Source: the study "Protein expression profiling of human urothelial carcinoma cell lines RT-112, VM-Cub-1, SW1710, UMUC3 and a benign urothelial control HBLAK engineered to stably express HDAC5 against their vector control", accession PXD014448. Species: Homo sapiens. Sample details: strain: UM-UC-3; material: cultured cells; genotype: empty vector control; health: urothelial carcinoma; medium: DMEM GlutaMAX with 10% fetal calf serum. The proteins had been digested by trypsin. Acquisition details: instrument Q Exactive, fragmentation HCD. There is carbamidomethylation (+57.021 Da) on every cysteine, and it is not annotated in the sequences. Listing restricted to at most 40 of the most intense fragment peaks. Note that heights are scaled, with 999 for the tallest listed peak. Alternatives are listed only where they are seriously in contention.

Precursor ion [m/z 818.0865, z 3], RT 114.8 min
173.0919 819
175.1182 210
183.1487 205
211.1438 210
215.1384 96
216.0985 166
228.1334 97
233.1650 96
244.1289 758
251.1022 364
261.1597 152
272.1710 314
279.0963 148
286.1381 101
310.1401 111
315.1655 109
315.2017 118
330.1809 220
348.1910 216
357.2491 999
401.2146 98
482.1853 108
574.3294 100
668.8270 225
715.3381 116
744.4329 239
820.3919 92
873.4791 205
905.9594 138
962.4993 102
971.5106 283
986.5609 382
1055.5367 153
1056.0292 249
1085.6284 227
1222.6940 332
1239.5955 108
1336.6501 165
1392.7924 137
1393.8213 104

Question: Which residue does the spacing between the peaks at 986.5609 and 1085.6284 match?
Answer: A difference of 99.0675 is observed; it matches valine (V), residue mass 99.0684.

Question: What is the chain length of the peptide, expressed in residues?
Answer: Residue count: 24.

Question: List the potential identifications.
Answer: TAAVGEICEEGLHVLEGLAASGLR
Estimated confidence: 99%
Competing matches: none found

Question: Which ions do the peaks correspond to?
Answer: b2 = 173.09 | y1 = 175.12 | int ASG = 216.10 | int AVG = 228.13 | b3 = 244.13 | int VGE = 286.14 | y6 = 574.33 | y8 = 744.43 | y9 = 873.48 | y17++ = 905.96 | y18++ = 962.50 | y10 = 986.56 | y20++ = 1055.54 | y20++ M+1 = 1056.03 | y11 = 1085.63 | y12 = 1222.69 | y14 = 1392.79

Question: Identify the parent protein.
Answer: tRNA (guanine(26)-N(2))-dimethyltransferase (TRMT1, Q9NXH9), residues 143 to 166.

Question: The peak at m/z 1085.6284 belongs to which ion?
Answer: Ion: y11. m/z: 1085.6284. Corresponds to the last 11 residues (VLEGLAASGLR), charge 1+.